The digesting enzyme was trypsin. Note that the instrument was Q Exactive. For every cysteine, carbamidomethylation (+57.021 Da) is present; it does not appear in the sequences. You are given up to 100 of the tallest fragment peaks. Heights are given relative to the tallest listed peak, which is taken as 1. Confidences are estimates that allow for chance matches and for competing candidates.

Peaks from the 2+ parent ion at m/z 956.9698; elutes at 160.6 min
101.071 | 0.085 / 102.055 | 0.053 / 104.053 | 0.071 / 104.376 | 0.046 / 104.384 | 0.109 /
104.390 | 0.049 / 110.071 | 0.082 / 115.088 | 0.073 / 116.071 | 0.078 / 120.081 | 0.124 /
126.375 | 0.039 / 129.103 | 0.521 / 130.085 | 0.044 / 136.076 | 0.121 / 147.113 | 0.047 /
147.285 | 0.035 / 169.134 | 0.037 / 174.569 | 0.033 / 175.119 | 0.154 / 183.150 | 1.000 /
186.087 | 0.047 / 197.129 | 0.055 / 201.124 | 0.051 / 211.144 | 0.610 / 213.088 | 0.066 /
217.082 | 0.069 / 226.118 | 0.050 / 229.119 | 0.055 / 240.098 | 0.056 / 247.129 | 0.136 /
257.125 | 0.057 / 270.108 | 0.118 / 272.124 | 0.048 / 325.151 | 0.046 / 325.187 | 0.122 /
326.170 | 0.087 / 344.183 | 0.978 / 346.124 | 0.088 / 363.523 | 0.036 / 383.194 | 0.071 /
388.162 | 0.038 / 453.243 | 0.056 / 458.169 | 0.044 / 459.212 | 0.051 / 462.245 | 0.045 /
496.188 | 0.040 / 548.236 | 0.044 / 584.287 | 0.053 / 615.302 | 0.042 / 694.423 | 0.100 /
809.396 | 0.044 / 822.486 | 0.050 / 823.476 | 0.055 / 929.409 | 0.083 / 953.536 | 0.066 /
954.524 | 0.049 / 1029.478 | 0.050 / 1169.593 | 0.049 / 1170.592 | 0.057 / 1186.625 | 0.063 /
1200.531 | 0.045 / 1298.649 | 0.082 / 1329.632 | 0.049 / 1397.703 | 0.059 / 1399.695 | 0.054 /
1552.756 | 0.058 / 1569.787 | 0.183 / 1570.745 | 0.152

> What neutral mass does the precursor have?
With 1.00728 as the proton mass, (m/z − 1.00728) × 2 = 1911.925 Da.

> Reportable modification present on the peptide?
No, nothing to report.

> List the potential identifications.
{"GAIKPVQQMSEEVGDPID": "99%"}

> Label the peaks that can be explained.
247.13 (y2) | 344.18 (y3) | 459.21 (y4) | 615.30 (y6) | 694.42 (b7) | 822.49 (b8) | 953.54 (b9) | 1169.59 (b11) | 1298.65 (b12) | 1397.70 (b13) | 1569.79 (b15) | 229.12 (y2-H2O) | 326.17 (y3-H2O) | 1552.76 (b15-NH3) | 101.07 (a2) | 270.11 (internal-GDP) | 272.12 (internal-VGD) | 325.19 (internal-PVQ) | 346.12 (internal-SEE) | 383.19 (internal-GDPI) | 584.29 (internal-PVQQM) | 102.06 (Imm-E) | 104.05 (Imm-M) | 1170.59 (b11+i)

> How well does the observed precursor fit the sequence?
Expected m/z 956.9697; deviation +0.1 ppm.

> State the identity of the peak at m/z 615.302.
The peak at m/z 615.302 belongs to y6, i.e. the last 6 residues (VGDPID), charge 1+.

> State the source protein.
sn-glycerol-3-phosphate-binding periplasmic protein UgpB (L490_2727, A0ABR4RK66), residues 101 to 118.

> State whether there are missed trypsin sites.
None were missed.